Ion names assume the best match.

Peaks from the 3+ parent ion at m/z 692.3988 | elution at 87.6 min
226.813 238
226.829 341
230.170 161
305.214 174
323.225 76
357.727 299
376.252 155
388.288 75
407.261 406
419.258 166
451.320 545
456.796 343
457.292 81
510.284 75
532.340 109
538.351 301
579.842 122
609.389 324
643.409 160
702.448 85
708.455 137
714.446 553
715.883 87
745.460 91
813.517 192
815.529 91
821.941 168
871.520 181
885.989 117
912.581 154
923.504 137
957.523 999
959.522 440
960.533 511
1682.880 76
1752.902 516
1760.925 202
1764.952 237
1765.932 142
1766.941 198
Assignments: 451.320: y1 | 715.883: y10²⁺ | 419.258: b1 | 532.340: b2 | 702.448: b4 | 815.529: b5 | 305.214: whole tag
Possible peptides:
- [+304.2071]-NLLGLMQGTLQEK[+304.2071] with a sodium ion in place of a proton (+21.982 Da) (unlocalised) (weak, 40%)

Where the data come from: Protein cleavage by trypsin. Measured on Orbitrap Fusion Lumos.